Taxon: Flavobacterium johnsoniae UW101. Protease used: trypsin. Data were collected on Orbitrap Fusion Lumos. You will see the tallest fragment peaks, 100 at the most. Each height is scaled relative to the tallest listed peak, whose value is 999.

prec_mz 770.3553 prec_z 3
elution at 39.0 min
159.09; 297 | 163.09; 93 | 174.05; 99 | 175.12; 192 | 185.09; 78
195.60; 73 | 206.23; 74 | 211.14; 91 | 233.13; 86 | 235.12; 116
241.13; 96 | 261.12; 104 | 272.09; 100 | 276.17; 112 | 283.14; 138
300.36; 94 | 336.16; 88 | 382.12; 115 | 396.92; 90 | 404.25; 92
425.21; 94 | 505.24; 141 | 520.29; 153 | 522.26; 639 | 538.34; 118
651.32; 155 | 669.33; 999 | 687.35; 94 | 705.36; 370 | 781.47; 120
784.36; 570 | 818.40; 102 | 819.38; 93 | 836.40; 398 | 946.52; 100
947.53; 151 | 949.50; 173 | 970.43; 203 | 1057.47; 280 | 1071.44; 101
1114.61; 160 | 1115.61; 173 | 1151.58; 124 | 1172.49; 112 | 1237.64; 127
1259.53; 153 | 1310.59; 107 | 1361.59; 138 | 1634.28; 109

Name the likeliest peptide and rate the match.
NAPHTLAMLTSDSWDFPYSR (0.99)

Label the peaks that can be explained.
  159.09 imm W
  175.12 y(1)
  235.12 internal-PH
  261.12 b(5)++
  283.14 b(3)
  336.16 internal-PHT
  425.21 y(3)
  505.24 y(4)-NH3
  520.29 internal-PHTLA
  522.26 y(4)
  651.32 y(5)-H2O
  669.33 y(5)
  687.35 b(7)-H2O
  705.36 b(7)
  784.36 y(6)
  818.40 b(8)-H2O
  819.38 b(8)-NH3
  836.40 b(8)
  949.50 b(9)
  970.43 y(7)
  1057.47 y(8)
  1172.49 y(9)
  1259.53 y(10)

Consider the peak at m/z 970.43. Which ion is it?
Ion y(7) is the peak at m/z 970.43: the last 7 residues (WDFPYSR), charge 1+.

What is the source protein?
Glycine dehydrogenase (decarboxylating) (gcvP, A5FMT0), residues 886 to 905.